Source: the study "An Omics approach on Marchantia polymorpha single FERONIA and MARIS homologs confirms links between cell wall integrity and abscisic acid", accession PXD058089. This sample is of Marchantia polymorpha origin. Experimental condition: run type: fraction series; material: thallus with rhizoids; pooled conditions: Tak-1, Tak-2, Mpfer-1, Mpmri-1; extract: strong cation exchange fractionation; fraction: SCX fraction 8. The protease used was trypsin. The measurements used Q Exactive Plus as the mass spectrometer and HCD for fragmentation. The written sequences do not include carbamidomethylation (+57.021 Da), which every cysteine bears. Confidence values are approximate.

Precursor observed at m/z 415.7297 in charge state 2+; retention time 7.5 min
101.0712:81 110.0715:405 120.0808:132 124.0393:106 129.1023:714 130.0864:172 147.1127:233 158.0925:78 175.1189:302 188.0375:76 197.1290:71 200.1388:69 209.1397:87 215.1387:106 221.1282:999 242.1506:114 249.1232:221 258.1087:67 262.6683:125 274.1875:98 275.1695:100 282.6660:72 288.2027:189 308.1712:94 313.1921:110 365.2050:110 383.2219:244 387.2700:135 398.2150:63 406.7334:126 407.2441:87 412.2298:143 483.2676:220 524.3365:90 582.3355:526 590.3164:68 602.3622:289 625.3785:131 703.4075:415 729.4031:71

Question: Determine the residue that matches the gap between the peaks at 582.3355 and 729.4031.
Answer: A difference of 147.0676 is observed; it matches phenylalanine (F), residue mass 147.0684.

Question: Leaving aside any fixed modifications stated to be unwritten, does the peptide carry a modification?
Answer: Modifications to report: none.

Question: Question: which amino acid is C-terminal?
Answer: That is lysine (K).

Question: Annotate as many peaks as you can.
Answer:
y1 +K: 147.11
y3 +GA: 275.17
y4 +H: 412.23
y5 +A: 483.27
y6 +V: 582.34
y7 +F: 729.40
y7 2+: 365.21
b2 +TF: 249.12
y1-H2O: 129.10
y1-NH3: 130.09
y2-H2O: 200.14
a2: 221.13
VAH internal: 308.17
immonium H: 110.07
immonium F: 120.08

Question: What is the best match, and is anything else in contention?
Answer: TFVAHGAK
Confidence: secure

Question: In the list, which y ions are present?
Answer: y1, y3, y4, y5, y6 and y7.

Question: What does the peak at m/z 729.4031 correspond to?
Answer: For m/z 729.4031, the assignment is y7: the last 7 residues (FVAHGAK), charge 1+.

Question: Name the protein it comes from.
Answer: Uncharacterized protein (AXG93_592s1000, A0A176VCY6), residues 35 to 42 (other genes whose proteins hold it: 3).